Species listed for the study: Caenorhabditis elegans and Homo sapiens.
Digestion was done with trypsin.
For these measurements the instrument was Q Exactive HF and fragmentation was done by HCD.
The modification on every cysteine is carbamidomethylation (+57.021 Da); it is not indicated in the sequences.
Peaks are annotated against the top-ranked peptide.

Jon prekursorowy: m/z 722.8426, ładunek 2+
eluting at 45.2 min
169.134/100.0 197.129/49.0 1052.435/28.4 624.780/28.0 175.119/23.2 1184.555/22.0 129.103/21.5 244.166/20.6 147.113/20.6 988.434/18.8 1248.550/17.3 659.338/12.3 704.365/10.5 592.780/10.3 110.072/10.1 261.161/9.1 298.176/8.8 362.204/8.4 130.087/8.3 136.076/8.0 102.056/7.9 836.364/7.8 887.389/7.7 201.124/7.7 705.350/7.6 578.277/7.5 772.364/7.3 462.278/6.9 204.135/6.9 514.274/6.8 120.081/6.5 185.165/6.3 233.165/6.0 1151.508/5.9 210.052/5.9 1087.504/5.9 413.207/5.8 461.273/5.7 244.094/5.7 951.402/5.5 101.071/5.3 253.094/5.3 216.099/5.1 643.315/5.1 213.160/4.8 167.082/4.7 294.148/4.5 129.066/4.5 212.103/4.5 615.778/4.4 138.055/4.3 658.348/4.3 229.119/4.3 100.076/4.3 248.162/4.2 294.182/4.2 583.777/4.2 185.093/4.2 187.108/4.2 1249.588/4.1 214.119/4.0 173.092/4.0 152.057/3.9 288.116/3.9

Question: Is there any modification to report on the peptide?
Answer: Yes. Modification entry: oxidation on M10.

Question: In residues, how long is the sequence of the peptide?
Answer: Its length is 14 residues.

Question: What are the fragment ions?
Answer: 101.071 [int AG-CO], 102.056 [imm E], 129.066 [int AG], 169.134 [a2], 175.119 [y1], 197.129 [b2], 201.124 [int VT], 294.182 [b3], 298.176 [int PVT], 413.207 [int PVTD], 514.274 [y6-CH4SO], 578.277 [y6], 592.780 [y12-CH4SO^2], 615.778 [y12-H2O^2], 624.780 [y12^2], 643.315 [y7-CH4SO], 772.364 [y8-CH4SO], 836.364 [y8], 887.389 [y9-CH4SO], 951.402 [y9], 988.434 [y10-CH4SO], 1052.435 [y10], 1087.504 [y11-CH4SO], 1151.508 [y11], 1184.555 [y12-CH4SO], 1248.550 [y12]

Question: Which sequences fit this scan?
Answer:
1. PVPVTDEEGM(ox)AAGR 0.99

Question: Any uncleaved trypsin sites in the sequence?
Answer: None were missed.

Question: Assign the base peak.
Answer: The ion a2 gives the peak at m/z 169.134; it corresponds to the first 2 residues (PV), charge 1+, minus CO.

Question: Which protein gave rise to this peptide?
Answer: Probable N-acetylgalactosaminyltransferase 7 (gly-7, O61397, Caenorhabditis elegans), residues 103 to 116.

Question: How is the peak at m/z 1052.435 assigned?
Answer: m/z 1052.435 is due to y10, that is, the last 10 residues (TDEEGMAAGR), charge 1+.